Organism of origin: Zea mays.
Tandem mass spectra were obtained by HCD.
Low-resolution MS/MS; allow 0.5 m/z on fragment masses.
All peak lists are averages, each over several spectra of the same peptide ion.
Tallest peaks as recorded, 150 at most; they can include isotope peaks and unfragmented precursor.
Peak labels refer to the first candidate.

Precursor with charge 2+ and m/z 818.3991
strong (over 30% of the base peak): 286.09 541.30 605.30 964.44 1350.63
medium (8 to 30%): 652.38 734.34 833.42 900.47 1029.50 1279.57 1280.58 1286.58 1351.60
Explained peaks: 286.09 (b2), 605.30 (y5), 734.34 (y6), 833.42 (y7), 964.44 (y8), 1279.57 (y10), 1280.58 (y10 iso1), 1350.63 (y11), 1351.60 (y11 iso1)
First choice: VWAWEMVEPLM[+15.9949]TK 99%
Chemical formula: C76H114N16O20S2
Calculated monoisotopic mass: 1634.7837 Da
Order not fixed by the main ion series: V1-W2, W4-E5, P9-K13